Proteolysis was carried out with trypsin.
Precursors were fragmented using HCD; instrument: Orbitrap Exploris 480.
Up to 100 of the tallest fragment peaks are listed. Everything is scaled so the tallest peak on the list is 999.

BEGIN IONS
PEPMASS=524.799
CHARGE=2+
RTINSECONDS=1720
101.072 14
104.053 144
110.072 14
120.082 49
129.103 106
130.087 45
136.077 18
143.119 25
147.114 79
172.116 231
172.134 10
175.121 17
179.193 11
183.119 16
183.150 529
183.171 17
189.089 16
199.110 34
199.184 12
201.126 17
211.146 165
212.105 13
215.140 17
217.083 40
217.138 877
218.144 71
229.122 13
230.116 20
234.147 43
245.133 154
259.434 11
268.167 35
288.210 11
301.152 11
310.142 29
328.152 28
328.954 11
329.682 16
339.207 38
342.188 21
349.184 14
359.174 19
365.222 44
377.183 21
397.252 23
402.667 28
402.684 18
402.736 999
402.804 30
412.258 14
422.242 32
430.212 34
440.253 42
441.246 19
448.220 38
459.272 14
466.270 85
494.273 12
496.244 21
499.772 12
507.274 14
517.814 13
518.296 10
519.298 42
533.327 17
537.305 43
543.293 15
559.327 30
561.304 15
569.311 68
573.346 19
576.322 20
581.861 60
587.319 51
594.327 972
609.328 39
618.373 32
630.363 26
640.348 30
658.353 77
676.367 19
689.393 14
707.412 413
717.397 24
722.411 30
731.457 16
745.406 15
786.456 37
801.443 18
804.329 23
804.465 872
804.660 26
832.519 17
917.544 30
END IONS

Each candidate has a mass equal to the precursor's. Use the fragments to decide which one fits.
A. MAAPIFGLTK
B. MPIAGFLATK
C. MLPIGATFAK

Option: C; peptide: MLPIGATFAK. Compare the matched b and y ions: 4 for A, 6 for B and 11 for C.

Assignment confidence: very strong
Identified fragments:
| m/z | ion |
|---|---|
| 147.11 | y1 |
| 365.22 | y3 |
| 466.27 | y4 |
| 537.31 | y5 |
| 594.33 | y6 |
| 707.41 | y7 |
| 804.47 | y8 |
| 402.74 | y8^2 |
| 917.54 | y9 |
| 245.13 | b2 |
| 342.19 | b3 |
| 129.10 | y1-H2O |
| 130.09 | y1-NH3 |
| 201.13 | y2-NH3 |
| 519.30 | y5-H2O |
| 576.32 | y6-H2O |
| 786.46 | y8-H2O |
| 217.14 | a2 |
| 183.15 | internal LP-CO |
| 211.15 | internal LP |
| 212.11 | internal GAT-H2O |
| 230.12 | internal GAT |
| 268.17 | internal PIG |
| 339.21 | internal PIGA |
| 377.18 | internal GATF |
| 440.25 | internal PIGAT |
| 587.32 | internal PIGATF |
| 104.05 | immonium M |
| 120.08 | immonium F |